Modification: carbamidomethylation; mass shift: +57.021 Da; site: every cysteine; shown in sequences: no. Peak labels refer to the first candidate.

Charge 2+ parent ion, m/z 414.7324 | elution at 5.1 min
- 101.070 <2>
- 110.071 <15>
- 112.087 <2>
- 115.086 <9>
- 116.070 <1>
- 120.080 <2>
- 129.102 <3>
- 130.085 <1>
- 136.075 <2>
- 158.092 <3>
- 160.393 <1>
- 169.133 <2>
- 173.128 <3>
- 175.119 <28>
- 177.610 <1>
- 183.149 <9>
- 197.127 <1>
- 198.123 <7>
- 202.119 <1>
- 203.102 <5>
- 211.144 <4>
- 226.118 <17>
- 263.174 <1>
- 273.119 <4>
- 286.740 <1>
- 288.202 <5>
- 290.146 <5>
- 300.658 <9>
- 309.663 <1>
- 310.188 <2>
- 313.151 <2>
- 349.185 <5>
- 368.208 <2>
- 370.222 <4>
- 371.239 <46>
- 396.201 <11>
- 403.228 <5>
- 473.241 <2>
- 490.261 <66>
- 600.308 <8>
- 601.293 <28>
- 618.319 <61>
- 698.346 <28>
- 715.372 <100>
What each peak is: {"175.119": "y1 +R", "290.146": "y2 +D", "403.228": "y3 +I", "490.261": "y4 +S", "618.319": "y5 +Q", "309.663": "y5++", "715.372": "y6 +P", "211.144": "b2 +LP", "158.092": "y1-NH3", "273.119": "y2-NH3", "600.308": "y5-H2O", "601.293": "y5-NH3", "300.658": "y5-H2O++", "698.346": "y6-NH3", "349.185": "y6-H2O++", "183.149": "a2", "198.123": "internal PQ-CO", "226.118": "internal PQ", "313.151": "internal PQS", "101.070": "imm Q", "112.087": "imm R-NH3"}
What it could be: {"LPQSIDR": "99%"}
Mods: none | Elemental formula: C35H61N11O12 | Theoretical neutral mass: 827.4501 Da | Error: +0.2 ppm | Intensity explained: 77% | Cleavages seen: 6 of 6 | Neutral mass: 827.450 Da | Residues the ladder does not order: none

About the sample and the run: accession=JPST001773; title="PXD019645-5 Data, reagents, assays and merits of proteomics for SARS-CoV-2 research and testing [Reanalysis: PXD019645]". Protein cleavage by trypsin. The mass spectrometer used for acquisition was Orbitrap Fusion Lumos.